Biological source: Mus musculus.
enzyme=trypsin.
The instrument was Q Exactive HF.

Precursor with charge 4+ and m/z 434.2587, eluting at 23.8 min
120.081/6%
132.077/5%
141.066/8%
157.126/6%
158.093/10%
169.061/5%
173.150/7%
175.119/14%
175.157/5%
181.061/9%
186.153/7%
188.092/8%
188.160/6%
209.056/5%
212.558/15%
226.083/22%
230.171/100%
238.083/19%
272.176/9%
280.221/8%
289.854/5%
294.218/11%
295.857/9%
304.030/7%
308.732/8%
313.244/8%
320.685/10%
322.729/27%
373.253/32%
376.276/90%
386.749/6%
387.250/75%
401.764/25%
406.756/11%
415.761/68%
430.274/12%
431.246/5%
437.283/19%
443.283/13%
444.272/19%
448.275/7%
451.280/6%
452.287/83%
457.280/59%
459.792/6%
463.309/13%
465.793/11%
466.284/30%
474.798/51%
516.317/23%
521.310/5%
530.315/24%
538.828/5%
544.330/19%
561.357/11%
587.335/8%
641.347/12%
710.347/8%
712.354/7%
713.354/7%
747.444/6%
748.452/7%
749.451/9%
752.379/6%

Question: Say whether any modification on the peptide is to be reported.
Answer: Yes (a TMT 6/10/11-plex tag on the N-terminus, a TMT 6/10/11-plex tag on K1 and a TMT 6/10/11-plex tag on K10).

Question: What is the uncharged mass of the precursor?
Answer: The calculation (m/z − 1.00728) × 4 returns 1733.006 Da.

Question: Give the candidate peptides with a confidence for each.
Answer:
#1 (tmt)-K(tmt)GEGTQNQGK(tmt)	secure

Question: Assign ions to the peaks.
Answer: y(1) 376.276, y(3) 561.357, b(1)^2 294.218, b(2)^2 322.729, b(3)^2 387.250, b(4)^2 415.761, b(5)^2 466.284, b(6)^2 530.315, b(7)^2 587.335, y(3)-NH3 544.330, b(4)-H2O^2 406.756, b(5)-H2O^2 457.280, b(6)-H2O^2 521.310, intact tag 230.171

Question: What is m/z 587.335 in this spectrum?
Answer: m/z 587.335 corresponds to b(7)^2, i.e. the first 7 residues (KGEGTQN), charge 2+.

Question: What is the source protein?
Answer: Ribosome-binding protein 1 (Rrbp1, Q99PL5), residues 712 to 721.

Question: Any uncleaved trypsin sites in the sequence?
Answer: 1 missed, following K1.

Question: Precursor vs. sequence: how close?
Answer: The error is +1.0 ppm relative to the theoretical m/z of 434.2583.